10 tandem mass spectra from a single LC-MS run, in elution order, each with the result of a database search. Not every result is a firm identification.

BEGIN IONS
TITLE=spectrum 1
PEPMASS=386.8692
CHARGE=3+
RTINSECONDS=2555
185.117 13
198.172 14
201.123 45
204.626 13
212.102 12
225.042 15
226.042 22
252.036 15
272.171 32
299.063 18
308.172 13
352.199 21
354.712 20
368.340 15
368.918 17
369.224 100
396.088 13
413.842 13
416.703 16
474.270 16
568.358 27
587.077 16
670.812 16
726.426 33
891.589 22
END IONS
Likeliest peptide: GM(+15.99)DIGTAKPPR
Confidence: fairly confident
Not ruled out: none in contention
Modifications: oxidation on M2
Error: -0.5 ppm
Annotated peaks: y3 369.224; y7 726.426; y2 272.171; y5 568.358; y3-NH3 352.199; y7-H2O 2+ 354.712; y3 2+ 185.117

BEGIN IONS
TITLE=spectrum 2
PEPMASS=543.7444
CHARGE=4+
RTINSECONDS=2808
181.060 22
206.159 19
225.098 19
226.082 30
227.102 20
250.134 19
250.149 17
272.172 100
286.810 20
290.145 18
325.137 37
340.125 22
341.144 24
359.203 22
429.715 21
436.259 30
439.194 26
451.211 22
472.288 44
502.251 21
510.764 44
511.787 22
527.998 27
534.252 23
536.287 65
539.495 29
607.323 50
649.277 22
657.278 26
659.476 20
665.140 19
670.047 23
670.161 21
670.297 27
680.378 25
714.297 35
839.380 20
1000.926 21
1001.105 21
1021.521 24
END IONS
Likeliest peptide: (-17.03)-QNETGHVSHDPENHALM(+15.99)TR
Confidence: fairly confident
Not ruled out: none in contention
Modifications: cyclisation to pyroglutamate on the N-terminus and oxidation on M17
Error: +1.6 ppm
Annotated peaks: y4 536.287; y5 607.323; y4-CH4SO 472.288; b9 3+ 325.137; b2 226.082; internal-VSHD 439.194; y6-CH4SO 680.378; internal-PEN 341.144; y9-NH3 2+ 534.252; y3-CH4SO 359.203; internal-SHD 340.125; y7 2+ 429.715; y7 3+ 286.810

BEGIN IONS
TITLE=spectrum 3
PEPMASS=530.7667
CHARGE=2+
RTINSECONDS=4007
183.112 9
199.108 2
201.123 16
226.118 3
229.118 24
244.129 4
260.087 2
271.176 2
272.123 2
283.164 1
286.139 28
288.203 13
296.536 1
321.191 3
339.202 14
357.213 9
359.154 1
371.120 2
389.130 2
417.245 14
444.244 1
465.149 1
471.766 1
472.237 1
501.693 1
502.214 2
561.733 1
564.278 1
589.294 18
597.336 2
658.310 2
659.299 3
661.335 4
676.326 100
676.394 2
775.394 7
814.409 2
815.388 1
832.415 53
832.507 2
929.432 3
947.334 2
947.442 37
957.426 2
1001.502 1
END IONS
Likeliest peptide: LDGVSGDELR
Confidence: confident
Not ruled out: none in contention
Modifications: none
Error: -0.8 ppm
Annotated peaks: y6 676.326; y8 832.415; y9 947.442; b3 286.139; b2 229.118; y5 589.294; a2 201.123; y3 417.245; y2 288.203; y7 775.394; internal-GVS 244.129; y6-NH3 659.299; internal-GVS-H2O 226.118; y9-H2O 929.432; internal-SGDE 389.130; y2-NH3 271.176; y6-H2O 658.310; internal-DGV 272.123; y8-H2O 814.409; internal-SGD 260.087; y8-NH3 815.388; b5 472.237; internal-DGVS 359.154; a5 444.244

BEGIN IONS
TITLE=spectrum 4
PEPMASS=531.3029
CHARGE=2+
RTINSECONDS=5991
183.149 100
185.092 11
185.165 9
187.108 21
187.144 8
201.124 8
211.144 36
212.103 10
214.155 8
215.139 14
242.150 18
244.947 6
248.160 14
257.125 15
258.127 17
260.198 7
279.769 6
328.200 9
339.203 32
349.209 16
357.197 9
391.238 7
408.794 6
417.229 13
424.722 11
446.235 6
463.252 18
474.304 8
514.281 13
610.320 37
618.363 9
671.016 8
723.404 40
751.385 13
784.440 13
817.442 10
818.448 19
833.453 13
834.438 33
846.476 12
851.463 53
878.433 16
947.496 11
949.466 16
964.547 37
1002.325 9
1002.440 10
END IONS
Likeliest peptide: PLQIFNTTK
Confidence: confident
Not ruled out: none in contention
Modifications: none
Error: -0.4 ppm
Annotated peaks: a2 183.149; y7 851.463; y6 723.404; y8 964.547; y5 610.320; b2 211.144; y7-NH3 834.438; b3 339.203; y4 463.252; internal-LQ 242.150; y3 349.209; y2 248.160; y7-H2O 833.453; y7-H2O 2+ 417.229; internal-LQ-CO 214.155

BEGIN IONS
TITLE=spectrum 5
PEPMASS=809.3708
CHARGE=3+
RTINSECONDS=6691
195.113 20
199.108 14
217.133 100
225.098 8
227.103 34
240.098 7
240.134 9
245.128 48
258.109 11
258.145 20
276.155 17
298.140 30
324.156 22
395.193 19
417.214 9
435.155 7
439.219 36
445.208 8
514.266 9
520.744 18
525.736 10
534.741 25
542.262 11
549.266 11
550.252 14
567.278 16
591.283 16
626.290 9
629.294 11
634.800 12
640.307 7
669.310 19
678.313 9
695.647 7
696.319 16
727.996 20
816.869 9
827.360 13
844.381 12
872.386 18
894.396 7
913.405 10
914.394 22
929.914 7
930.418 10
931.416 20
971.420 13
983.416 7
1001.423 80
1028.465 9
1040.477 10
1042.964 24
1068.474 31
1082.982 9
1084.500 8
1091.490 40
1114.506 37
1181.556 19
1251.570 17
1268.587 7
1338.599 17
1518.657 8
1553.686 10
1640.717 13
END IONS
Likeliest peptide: FPPPEAFSSQSHISSMEQYEK
Confidence: confident
Not ruled out: none in contention
Modifications: none
Error: +0.4 ppm
Annotated peaks: a2 217.133; y8 1001.423; b2 245.128; y19 2+ 1091.490; y9 1114.506; y3 439.219; internal-PE 227.103; internal-PEA 298.140; y18 2+ 1042.964; y7 914.394; internal-PPE 324.156; y19 3+ 727.996; y2-H2O 258.145; internal-PP 195.113; internal-PPEA 395.193; y11 1338.599; y10 1251.570; y2 276.155; y5 696.319; y4 567.278; internal-PE-CO 199.108; y4-NH3 550.252; y6 827.360; y14 1640.717; internal-PPEAF 542.262; y4-H2O 549.266; internal-EQ 258.109; internal-PPEAFS 629.294; b17 2+ 930.418; y13 1553.686; y19-NH3 2+ 1082.982; y10 2+ 626.290; y5-H2O 678.313; internal-SH 225.098; internal-PEAF 445.208; internal-EQ-H2O 240.098; y16 2+ 929.914; y18 3+ 695.647; y8-H2O 983.416; internal-SSME 435.155; y15 2+ 894.396

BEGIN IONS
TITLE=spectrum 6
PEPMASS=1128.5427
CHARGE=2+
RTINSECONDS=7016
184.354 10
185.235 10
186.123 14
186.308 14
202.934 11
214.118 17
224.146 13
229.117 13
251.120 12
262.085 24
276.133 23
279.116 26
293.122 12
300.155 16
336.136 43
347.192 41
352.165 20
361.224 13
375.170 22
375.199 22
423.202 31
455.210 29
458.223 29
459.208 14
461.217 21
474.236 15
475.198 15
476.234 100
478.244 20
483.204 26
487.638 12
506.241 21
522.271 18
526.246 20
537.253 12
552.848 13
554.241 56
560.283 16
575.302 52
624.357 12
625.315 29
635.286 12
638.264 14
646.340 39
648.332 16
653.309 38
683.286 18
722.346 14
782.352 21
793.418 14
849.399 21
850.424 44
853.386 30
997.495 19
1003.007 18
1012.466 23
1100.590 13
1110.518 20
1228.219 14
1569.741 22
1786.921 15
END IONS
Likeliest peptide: NVNM(+15.99)LVLDTEVYSNTGGQASK
Confidence: fairly confident
Not ruled out: none in contention
Modifications: oxidation on M4
Error: -1.4 ppm
Annotated peaks: y10 1012.466; y15 1569.741; y9 849.399; b2 214.118; y7 648.332; b4 475.198; a2 186.123

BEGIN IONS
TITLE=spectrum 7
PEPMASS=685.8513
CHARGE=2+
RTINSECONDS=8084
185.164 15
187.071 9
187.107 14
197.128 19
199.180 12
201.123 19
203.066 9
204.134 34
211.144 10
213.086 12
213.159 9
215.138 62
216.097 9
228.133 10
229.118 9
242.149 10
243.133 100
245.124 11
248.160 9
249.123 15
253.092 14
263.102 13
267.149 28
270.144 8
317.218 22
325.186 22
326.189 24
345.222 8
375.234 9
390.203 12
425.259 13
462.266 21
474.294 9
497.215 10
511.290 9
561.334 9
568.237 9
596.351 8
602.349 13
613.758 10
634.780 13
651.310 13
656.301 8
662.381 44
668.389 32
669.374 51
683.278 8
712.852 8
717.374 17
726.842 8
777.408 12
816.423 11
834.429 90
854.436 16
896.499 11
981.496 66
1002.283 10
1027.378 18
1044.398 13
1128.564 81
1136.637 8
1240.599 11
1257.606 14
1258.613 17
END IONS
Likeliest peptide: IEFFGDTVSSLR
Confidence: confident
Not ruled out: none in contention
Modifications: none
Error: +0.2 ppm
Annotated peaks: b2 243.133; y8 834.429; y10 1128.564; y9 981.496; a2 215.138; y6 662.381; y4 462.266; internal-TV 201.123; y11 isotope 1258.613; internal-VS 187.107; y11 1257.606; b3 390.203; y7 777.408; y8-H2O 816.423; y3 375.234; y5 561.334

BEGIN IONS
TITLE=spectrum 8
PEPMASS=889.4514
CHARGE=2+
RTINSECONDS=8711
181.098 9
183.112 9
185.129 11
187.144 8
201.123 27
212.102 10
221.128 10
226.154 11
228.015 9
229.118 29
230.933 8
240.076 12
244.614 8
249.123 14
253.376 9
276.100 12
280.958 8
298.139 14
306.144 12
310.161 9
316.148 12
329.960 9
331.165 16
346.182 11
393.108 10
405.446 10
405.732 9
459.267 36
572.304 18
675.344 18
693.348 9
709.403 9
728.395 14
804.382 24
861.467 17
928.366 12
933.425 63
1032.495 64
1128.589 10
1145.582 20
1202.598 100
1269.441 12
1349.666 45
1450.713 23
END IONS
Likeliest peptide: IDVTFGLVEETDINGR
Confidence: confident
Not ruled out: none in contention
Modifications: none
Error: -0.6 ppm
Annotated peaks: y11 1202.598; y9 1032.495; y8 933.425; y12 1349.666; y4 459.267; b2 229.118; a2 201.123; y7 804.382; y13 1450.713; y10 1145.582; y6 675.344; b7-H2O 728.395; internal-DVT-H2O 298.139; internal-TF 249.123; internal-DVT 316.148; internal-TFG 306.144; y3 346.182; internal-TF-CO 221.128

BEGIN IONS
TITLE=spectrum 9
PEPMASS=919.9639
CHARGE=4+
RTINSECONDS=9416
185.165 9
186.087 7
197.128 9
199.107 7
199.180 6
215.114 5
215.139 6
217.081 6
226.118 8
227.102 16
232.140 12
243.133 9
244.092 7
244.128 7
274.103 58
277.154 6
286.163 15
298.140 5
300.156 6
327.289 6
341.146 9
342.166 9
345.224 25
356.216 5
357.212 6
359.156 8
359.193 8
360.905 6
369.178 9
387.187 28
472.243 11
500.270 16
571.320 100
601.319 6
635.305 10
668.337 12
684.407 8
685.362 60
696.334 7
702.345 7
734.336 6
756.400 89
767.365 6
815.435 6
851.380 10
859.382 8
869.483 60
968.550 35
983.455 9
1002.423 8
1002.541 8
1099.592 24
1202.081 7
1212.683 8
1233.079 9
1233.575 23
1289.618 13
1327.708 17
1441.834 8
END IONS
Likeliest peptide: SGELLM(+15.99)SNKPTDNANELYIDKDIMVLANPEIGR
Confidence: confident
Not ruled out: none in contention
Modifications: oxidation on M6
Error: +3.8 ppm
Annotated peaks: y5 571.320; y7 756.400; y8 869.483; y6 685.362; b3 274.103; y9 968.550; b4 387.187; y3 345.224; y10 1099.592; b22 2+ isotope 1233.575; y12 1327.708; internal-PE 227.102; b5 500.270; y5 2+ 286.163; y6-NH3 668.337; y2 232.140; internal-IDKD 472.243; internal-EL 243.133; internal-NPE 341.146; b22 2+ 1233.079; b4-H2O 369.178; internal-DKD 359.156; a4 359.193; b16 2+ 859.382; y11 1212.683; internal-PT 199.107; internal-DK 244.128; internal-NE 244.092; internal-NA 186.087; internal-LY 277.154; internal-GEL 300.156; b7 734.336; internal-TD 217.081; internal-IDK 357.212; internal-EL-CO 215.139; internal-ELL 356.216; y2-NH3 215.114

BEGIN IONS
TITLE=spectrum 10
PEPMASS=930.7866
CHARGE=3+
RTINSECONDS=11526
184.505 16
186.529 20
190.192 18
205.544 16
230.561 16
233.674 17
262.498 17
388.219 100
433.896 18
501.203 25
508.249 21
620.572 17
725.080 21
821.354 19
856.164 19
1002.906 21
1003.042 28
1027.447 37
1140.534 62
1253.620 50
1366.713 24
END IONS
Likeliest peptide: EFQDLGHEAILIIGDFTAM(+15.99)IGDPSGK
Confidence: tentative
Not ruled out: none in contention
Annotated peaks: y4 388.219; b10 1140.534; b11 1253.620; b9 1027.447; b12 1366.713

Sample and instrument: The sample was obtained from Chlorobaculum tepidum TLS. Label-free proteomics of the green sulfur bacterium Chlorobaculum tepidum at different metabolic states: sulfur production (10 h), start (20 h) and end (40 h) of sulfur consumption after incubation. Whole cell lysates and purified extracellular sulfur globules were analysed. The sample: material: whole cell lysate; time: 20 hours post incubation. Proteins were cut into peptides with trypsin. Fragmentation was carried out by HCD.